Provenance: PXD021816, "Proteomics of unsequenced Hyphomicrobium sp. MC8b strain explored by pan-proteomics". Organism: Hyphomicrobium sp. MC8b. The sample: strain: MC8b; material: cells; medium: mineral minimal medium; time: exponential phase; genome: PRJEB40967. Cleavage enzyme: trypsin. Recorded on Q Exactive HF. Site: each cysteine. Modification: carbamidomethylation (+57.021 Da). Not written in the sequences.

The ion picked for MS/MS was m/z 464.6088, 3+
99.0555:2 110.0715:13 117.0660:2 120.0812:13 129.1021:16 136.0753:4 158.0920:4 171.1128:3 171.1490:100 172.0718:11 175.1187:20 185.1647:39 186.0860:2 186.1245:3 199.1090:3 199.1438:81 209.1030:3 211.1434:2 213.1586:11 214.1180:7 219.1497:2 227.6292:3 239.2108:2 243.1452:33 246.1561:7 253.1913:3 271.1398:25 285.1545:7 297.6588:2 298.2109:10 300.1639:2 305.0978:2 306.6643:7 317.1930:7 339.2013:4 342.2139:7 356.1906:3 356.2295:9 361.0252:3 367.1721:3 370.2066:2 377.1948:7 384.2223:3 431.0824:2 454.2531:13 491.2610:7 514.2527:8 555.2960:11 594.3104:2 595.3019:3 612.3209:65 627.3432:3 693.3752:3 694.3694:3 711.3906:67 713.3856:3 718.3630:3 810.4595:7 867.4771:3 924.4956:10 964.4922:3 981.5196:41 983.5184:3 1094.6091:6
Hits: {"VVVLGGGVVGTHAAR": "almost certain"}
Molecular formula: C61H106N20O17 | Calculated monoisotopic mass: 1390.8045 Da | Mass error: +0.1 ppm | Bonds covered: 13 of 14 | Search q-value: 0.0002 | Measured neutral mass: 1390.805 Da
Peaks accounted for:
99.0555 2 ?
110.0715 13 Imm-H
117.0660 2 ?
120.0812 13 ?
129.1021 16 ?
136.0753 4 ?
158.0920 4 y1-NH3
171.1128 3 int. LG
171.1490 100 a2
172.0718 11 int. GGG
175.1187 20 y1
185.1647 39 int. VL-CO
186.0860 2 ?
186.1245 3 ?
199.1090 3 ?
199.1438 81 b2
209.1030 3 int. HA
211.1434 2 ?
213.1586 11 int. VL
214.1180 7 int. GGV
219.1497 2 ?
227.6292 3 y4^2
239.2108 2 ?
243.1452 33 ?
246.1561 7 y2
253.1913 3 ?
271.1398 25 int. GGGV
285.1545 7 int. LGGG
297.6588 2 y6-H2O^2
298.2109 10 b3
300.1639 2 y3-NH3
305.0978 2 ?
306.6643 7 y6^2
317.1930 7 y3
339.2013 4 ?
342.2139 7 ?
356.1906 3 ?
356.2295 9 ?
361.0252 3 ?
367.1721 3 int. GTHA
370.2066 2 ?
377.1948 7 ?
384.2223 3 ?
431.0824 2 ?
454.2531 13 y4
491.2610 7 y11^2
514.2527 8 ?
555.2960 11 y5
594.3104 2 y6-H2O
595.3019 3 ?
612.3209 65 y6
627.3432 3 ?
693.3752 3 y7-H2O
694.3694 3 y7-NH3
711.3906 67 y7
713.3856 3 ?
718.3630 3 ?
810.4595 7 y8
867.4771 3 y9
924.4956 10 y10
964.4922 3 y11-NH3
981.5196 41 y11
983.5184 3 ?
1094.6091 6 y12